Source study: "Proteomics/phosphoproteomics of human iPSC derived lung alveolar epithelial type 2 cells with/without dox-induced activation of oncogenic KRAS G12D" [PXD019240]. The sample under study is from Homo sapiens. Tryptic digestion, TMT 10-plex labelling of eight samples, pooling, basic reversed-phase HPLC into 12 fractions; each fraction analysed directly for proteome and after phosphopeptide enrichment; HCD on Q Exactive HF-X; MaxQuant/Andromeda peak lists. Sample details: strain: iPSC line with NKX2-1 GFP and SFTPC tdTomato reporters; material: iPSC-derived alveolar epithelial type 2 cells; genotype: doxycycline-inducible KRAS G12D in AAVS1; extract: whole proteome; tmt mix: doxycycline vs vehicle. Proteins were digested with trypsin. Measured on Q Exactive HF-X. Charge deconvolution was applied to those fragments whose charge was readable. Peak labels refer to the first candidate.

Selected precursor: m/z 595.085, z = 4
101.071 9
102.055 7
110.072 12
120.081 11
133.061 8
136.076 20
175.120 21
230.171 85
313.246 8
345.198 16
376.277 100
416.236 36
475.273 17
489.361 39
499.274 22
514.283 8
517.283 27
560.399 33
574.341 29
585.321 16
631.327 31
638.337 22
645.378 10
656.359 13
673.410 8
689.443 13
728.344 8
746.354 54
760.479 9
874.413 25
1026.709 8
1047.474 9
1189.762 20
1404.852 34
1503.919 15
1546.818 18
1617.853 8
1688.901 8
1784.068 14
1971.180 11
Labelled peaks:
376.28,y1
230.17,cleaved tag
746.35,b5
489.36,y2
416.24,b2
1404.85,y9
560.40,y3
631.33,b4
574.34,int(TK[+229.1629]D)
517.28,b3
874.41,b6
499.27,b3-H2O
1546.82,b10
345.20,b1
1503.92,y10
689.44,y4
645.38,int(TK[+229.1629]DA)
101.07,immonium Q
760.48,y5
1688.90,b12
673.41,int(VTK[+229.1629]D)
728.34,b5-H2O
1617.85,b11
102.06,immonium E
Top hit: [+229.1629]-DATNDQVTK[+229.1629]DAAEAIK[+229.1629] (confidence 99%)
PTMs: a TMT 6/10/11-plex tag on the N-terminus, a TMT 6/10/11-plex tag on K9 and a TMT 6/10/11-plex tag on K16
Theoretical neutral mass: 2376.3105 Da
Bond coverage: 13 of 15
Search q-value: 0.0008
Protein: Isocitrate dehydrogenase [NADP] cytoplasmic (IDH1, O75874)
Position in protein: 50-65
Species: Homo sapiens
Order not shown by the fragments: T8-D10